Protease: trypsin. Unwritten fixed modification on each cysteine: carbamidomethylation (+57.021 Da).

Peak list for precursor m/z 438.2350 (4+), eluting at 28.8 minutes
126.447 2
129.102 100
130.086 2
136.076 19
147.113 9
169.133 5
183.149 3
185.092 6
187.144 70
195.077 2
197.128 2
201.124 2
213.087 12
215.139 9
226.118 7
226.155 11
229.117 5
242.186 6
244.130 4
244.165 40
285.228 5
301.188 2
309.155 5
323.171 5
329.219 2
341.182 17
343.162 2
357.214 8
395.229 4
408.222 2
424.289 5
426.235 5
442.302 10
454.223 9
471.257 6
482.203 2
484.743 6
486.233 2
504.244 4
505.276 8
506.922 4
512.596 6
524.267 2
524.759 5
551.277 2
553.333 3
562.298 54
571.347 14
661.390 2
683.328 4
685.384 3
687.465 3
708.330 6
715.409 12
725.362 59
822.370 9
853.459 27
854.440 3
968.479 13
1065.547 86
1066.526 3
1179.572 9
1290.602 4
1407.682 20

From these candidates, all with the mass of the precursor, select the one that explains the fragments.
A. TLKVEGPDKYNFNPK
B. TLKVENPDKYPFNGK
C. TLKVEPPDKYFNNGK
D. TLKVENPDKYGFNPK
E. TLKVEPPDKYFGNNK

Option D: TLKVENPDKYGFNPK. Matched b and y fragment ions: 9 for A, 14 for B, 7 for C, 16 for D and 7 for E.

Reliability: near certain
Assigned peaks: 129.102 [y1-H2O]; 1065.547 [y9]; 187.144 [a2]; 725.362 [y6]; 562.298 [y5]; 244.165 [y2]; 853.459 [y7]; 1407.682 [y12]; 136.076 [imm(Y)]; 341.182 [y3-NH3]; 571.347 [b5]; 968.479 [y8]; 213.087 [internal PD]; 226.155 [y2-H2O]; 442.302 [b4]; 1179.572 [y10]; 215.139 [b2]; 147.113 [y1]; 357.214 [internal KVE]; 505.276 [y4]; 471.257 [internal KVEN]; 185.092 [internal PD-CO]; 242.186 [internal LK]; 484.743 [y8++]; 512.596 [y13+++]; 708.330 [y6-NH3]; 229.117 [internal VE]; 424.289 [b4-H2O]; 524.759 [y9-NH3++]; 244.130 [internal DK]; 504.244 [internal PDKY]; 1290.602 [y11-H2O]; 553.333 [b5-H2O]; 685.384 [b6]; 130.086 [y1-NH3]; 197.128 [b2-H2O]; 201.124 [internal VE-CO]; 482.203 [internal YGFN]; 524.267 [y9-H2O++]; 343.162 [internal VEN]